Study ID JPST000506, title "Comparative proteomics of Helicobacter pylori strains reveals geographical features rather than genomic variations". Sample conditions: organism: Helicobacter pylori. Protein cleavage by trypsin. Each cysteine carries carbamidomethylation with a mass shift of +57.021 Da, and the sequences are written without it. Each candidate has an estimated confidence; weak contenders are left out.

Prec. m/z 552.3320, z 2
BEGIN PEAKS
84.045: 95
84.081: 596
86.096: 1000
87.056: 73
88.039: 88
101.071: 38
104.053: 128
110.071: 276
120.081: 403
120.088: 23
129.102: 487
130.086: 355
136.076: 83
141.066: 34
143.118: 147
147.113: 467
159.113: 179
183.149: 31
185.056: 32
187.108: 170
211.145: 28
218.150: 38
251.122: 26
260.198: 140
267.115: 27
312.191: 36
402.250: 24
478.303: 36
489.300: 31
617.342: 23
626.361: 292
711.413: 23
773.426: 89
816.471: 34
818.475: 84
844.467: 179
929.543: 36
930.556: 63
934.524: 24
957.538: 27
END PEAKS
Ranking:
1. RIAGLDFALK, probability 0.90
Monoisotopic mass: 1102.6499 Da
Error: -0.4 ppm
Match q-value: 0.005
Neutral mass: 1102.649 Da
Stretches of unproven order: R1-D6
Ion assignments: immonium K-NH3 (84.081), immonium L/I (86.096), immonium D (88.039), immonium F (120.081), y1-H2O (129.102), y1-NH3 (130.086), y1 (147.113), y2 (260.198), y4 (478.303), b6 (626.361), b7 (773.426), a8 (816.471), b8 (844.467), y9-H2O (929.543)